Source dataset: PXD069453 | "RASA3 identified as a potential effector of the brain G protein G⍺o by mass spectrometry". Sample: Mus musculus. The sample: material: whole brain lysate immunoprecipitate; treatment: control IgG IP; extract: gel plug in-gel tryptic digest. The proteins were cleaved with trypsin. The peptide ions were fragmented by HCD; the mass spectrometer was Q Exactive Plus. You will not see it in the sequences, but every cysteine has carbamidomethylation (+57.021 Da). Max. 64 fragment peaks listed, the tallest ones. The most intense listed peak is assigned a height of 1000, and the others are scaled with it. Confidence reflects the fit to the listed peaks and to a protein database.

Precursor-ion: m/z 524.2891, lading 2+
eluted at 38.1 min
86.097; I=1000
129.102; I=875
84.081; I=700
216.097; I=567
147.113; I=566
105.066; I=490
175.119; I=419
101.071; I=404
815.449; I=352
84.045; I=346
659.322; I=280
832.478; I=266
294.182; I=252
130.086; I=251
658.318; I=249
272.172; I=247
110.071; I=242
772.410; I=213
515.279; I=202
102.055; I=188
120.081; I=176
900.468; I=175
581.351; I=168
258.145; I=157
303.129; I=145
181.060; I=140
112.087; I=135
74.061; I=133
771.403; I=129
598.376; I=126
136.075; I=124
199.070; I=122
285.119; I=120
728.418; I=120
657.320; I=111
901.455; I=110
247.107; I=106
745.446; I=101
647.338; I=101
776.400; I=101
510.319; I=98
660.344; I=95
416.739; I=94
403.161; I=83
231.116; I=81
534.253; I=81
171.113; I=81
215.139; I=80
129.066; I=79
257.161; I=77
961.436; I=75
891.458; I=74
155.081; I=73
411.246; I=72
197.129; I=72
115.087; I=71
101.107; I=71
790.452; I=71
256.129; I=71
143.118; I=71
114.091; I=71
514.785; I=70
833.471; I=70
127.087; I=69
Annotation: 175.119: y1 +R, 272.172: y2 +P, 598.376: y5 +AVR, 745.446: y6 +F, 832.478: y7 +S, 416.739: y7^2+, 216.097: b2 +SQ, 303.129: b3 +S, 776.400: b7, 411.246: y3-NH3, 510.319: y4-NH3, 581.351: y5-NH3, 728.418: y6-NH3, 815.449: y7-NH3, 199.070: b2-NH3, 285.119: b3-H2O, 515.279: prec-H2O^2+, 84.045: imm. Q-NH3, 101.071: imm. Q, 112.087: imm. R-NH3, 120.081: imm. F
Ranking:
1) SQSFAVRPR - very strong
Modifications: none; Molecular formula: C45H74N16O13; Theoretical neutral mass: 1046.5621 Da; Bonds covered: 5 of 8; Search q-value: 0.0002; Protein: Caskin-1 (Caskin1, Q6P9K8); Position in protein: 935-943; Precursor neutral mass: 1046.564 Da; Residues whose order the peaks leave open: S1-Q2, A5-R7